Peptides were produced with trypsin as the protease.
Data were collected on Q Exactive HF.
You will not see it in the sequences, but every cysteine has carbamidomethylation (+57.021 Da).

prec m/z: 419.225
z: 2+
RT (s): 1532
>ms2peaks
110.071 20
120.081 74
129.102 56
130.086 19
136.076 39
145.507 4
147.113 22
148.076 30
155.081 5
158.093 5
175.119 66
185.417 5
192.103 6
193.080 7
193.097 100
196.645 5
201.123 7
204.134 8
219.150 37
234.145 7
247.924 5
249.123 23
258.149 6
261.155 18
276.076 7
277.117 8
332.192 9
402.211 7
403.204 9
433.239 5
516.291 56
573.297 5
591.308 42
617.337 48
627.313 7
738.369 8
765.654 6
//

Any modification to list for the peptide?
No modifications to list.

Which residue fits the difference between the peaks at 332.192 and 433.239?
Gap of 101.047 observed, consistent with residue mass 101.048 for threonine (T).

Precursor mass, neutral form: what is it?
Result 836.435 Da; calc: (m/z − 1.00728) × 2.

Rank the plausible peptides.
#1 VFGTTAGGK, near certain

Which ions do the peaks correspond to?
120.08 imm F
129.10 y1-H2O
591.31 y7
219.15 a2
147.11 y1
130.09 y1-NH3
261.16 y3
332.19 y4
204.13 y2
738.37 y8
573.30 y7-H2O
433.24 y5

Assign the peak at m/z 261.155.
The signal at m/z 261.155 corresponds to y3, namely the last 3 residues (GGK), charge 1+.

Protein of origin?
Hamartin (TSC1, Q92574), residues 376 to 384.

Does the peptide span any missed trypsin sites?
Zero missed sites.

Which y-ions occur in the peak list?
y1, y2, y3, y4, y5, y7 and y8.